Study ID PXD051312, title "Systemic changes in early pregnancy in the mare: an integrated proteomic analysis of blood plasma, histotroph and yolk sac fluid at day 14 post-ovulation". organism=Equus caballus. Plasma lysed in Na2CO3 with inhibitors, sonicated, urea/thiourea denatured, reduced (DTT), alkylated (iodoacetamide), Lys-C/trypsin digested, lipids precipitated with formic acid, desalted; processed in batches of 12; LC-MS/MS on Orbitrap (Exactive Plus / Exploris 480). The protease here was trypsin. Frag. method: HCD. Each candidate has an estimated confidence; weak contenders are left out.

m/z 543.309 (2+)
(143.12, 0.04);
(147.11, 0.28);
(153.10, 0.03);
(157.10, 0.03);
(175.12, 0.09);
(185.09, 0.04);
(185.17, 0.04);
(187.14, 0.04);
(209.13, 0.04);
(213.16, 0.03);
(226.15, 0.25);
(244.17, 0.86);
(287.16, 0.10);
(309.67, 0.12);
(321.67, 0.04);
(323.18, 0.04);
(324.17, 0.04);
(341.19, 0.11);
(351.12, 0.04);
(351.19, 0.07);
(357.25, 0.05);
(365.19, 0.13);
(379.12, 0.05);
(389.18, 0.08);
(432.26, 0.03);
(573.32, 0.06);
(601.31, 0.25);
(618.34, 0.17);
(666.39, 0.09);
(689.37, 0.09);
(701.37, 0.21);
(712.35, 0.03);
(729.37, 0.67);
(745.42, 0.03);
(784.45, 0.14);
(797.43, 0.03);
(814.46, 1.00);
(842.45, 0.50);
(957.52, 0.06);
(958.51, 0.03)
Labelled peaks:
* 147.11 = y1
* 244.17 = y2
* 357.25 = y3
* 745.42 = y6
* 185.09 = b2
* 341.19 = b3
* 601.31 = b5
* 729.37 = b6
* 365.19 = b6 2+
* 842.45 = b7
* 226.15 = y2-H2O
* 323.18 = b3-H2O
* 324.17 = b3-NH3
* 712.35 = b6-NH3
* 157.10 = a2
* 573.32 = a5
* 701.37 = a6
* 814.46 = a7
* 389.18 = internal-PYQ
Assignment: SPRPYQLPK
Posterior probability: 99%
Mods: none; Chemical formula: C50H80N14O13; Explained intensity: 77%; Backbone bonds with an ion: 6 of 8; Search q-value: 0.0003; Measured neutral mass: 1084.603 Da; Stretches of unproven order: S1-P2, P4-Y5